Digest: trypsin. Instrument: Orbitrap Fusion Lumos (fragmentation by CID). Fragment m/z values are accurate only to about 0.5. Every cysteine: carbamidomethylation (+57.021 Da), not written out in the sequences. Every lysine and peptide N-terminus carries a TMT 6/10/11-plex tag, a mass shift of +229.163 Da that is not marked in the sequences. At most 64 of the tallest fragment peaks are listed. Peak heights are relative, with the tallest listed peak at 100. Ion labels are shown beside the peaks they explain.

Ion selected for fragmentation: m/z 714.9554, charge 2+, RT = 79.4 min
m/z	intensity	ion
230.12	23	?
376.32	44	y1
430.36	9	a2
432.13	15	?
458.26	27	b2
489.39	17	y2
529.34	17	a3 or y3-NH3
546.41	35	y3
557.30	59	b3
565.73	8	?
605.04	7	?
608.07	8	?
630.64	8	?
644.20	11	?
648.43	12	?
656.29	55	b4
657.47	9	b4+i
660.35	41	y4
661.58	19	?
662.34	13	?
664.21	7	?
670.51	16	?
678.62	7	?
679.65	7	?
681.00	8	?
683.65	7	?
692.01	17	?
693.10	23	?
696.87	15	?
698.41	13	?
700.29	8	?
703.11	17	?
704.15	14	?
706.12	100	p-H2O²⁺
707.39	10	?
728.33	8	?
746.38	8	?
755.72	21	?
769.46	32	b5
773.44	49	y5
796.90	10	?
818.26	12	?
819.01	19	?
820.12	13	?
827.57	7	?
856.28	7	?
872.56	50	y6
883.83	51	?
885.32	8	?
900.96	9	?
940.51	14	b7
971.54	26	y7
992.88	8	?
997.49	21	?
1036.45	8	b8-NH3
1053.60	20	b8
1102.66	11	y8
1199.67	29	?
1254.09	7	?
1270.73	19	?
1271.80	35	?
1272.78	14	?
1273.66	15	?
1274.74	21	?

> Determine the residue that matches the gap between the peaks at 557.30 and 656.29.
Measured gap 98.99 versus residue mass 99.07: a match to valine (V).

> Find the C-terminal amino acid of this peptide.
K, lysine.

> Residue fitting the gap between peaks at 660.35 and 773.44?
The gap amounts to 113.09; the matching residue is leucine or isoleucine (L/I) at residue mass 113.08.

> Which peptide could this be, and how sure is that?
PMVVINGLK [confident]

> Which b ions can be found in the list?
b2, b3, b4, b5, b7 and b8.

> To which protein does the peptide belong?
Cytochrome P450 2D11 (Cyp2d11, P24457), residues 80 to 88; it is shared, with other genes numbering 2.

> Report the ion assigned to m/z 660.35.
m/z 660.35 = y4; the last 4 residues (NGLK), charge 1+.